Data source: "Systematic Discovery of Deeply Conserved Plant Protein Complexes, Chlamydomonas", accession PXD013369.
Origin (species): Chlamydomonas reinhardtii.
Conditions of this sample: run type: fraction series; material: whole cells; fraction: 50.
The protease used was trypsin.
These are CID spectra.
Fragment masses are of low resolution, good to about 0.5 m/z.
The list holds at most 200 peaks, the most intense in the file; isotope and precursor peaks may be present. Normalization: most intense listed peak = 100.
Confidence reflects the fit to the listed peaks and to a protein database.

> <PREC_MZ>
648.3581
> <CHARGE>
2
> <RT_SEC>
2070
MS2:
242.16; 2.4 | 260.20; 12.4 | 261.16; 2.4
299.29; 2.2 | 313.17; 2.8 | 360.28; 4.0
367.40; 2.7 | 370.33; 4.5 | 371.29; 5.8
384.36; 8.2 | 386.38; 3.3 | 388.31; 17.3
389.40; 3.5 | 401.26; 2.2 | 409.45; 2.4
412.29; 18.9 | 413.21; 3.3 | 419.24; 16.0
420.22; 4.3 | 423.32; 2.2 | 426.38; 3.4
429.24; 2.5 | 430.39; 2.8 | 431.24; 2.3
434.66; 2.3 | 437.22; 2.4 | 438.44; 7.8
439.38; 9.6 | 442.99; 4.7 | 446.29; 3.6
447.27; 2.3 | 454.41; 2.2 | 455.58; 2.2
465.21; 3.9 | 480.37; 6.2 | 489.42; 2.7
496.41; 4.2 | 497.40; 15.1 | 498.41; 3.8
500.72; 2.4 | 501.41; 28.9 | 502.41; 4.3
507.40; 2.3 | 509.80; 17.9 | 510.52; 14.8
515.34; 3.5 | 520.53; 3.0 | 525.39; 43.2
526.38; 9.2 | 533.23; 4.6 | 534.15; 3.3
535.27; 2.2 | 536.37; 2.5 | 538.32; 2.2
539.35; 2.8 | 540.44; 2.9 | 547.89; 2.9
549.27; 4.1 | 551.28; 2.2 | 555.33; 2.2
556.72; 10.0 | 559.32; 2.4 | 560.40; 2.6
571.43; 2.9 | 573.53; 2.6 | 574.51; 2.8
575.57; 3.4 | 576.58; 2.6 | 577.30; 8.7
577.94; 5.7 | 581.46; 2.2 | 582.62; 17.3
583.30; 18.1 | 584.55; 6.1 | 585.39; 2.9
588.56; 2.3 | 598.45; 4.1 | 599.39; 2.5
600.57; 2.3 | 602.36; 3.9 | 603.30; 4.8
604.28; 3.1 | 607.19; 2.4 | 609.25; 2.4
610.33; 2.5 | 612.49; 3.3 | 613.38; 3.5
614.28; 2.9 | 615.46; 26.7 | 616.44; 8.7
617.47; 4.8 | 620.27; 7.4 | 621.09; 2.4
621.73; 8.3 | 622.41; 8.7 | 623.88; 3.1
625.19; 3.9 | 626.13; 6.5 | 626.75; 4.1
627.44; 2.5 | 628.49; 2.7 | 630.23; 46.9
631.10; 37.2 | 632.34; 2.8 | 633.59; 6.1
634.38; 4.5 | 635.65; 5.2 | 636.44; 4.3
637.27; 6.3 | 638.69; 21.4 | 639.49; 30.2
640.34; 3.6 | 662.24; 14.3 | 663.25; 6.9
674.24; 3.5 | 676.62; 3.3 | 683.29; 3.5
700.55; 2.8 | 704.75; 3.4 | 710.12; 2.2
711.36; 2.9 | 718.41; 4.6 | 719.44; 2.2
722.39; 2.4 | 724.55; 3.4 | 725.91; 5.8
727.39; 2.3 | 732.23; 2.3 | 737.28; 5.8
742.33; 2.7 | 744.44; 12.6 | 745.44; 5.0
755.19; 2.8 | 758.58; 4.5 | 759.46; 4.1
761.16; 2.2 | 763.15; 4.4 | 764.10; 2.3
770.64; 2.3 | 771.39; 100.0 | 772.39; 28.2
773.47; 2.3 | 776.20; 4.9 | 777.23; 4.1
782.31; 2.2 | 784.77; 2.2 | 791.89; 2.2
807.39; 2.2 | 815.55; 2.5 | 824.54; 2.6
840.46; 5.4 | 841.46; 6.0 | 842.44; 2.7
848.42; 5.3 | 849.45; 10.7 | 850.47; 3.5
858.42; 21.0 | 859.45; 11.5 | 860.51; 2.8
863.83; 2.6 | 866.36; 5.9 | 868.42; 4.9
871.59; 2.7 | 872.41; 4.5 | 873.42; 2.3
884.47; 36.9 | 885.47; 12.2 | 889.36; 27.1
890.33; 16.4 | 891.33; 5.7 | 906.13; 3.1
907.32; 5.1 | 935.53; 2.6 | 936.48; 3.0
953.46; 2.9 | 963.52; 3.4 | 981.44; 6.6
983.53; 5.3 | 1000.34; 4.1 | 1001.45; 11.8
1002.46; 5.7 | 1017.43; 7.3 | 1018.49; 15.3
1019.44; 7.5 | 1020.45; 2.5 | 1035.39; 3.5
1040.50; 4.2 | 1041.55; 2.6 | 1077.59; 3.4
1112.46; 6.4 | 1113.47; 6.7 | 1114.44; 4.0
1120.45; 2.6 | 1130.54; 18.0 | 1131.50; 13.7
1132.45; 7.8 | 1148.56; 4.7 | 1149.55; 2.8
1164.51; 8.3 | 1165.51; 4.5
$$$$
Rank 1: AALGVLPGQEAGGR, probability 0.99
PTMs: none
Molecular formula: C55H94N18O18
Error: +1.8 ppm
Matched intensity: 24%
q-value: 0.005
Residues the ladder does not order: L3-G4, G8-E10, A11-R14
Annotation: 313.17 -> b4, 360.28 -> y4, 384.36 -> a5, 412.29 -> b5, 413.21 -> b5 M+1, 497.40 -> a6, 525.39 -> b6, 526.38 -> b6 M+1, 577.30 -> y12²⁺, 622.41 -> b7, 639.49 -> precursor-H2O²⁺, 771.39 -> y8, 772.39 -> y8 M+1, 884.47 -> y9, 885.47 -> y9 M+1